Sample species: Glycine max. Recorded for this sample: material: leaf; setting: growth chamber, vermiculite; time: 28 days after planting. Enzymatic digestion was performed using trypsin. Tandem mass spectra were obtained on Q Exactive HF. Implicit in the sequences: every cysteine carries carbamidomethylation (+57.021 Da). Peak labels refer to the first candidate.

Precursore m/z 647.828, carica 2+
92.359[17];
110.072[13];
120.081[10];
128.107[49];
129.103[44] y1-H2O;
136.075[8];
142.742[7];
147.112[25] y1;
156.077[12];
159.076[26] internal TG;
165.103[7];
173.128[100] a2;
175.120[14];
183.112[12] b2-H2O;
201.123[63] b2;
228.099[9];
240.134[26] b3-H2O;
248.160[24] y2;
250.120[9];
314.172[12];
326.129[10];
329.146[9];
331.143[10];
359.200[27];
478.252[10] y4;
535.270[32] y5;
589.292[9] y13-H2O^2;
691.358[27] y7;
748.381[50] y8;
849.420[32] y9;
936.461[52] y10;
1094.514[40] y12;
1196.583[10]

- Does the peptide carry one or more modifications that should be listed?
  No, none.

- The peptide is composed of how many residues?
  Peptide length = 14 residues.

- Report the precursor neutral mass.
  Multiplying (m/z − 1.00728) by 2 gives a neutral mass of 1293.641 Da.

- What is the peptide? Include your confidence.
  VTGTSTGGVGTETK (99%)

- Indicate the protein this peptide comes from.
  Low-temperature-induced 65 kDa protein (LOC100791989, I1NGT2), residues 406 to 419.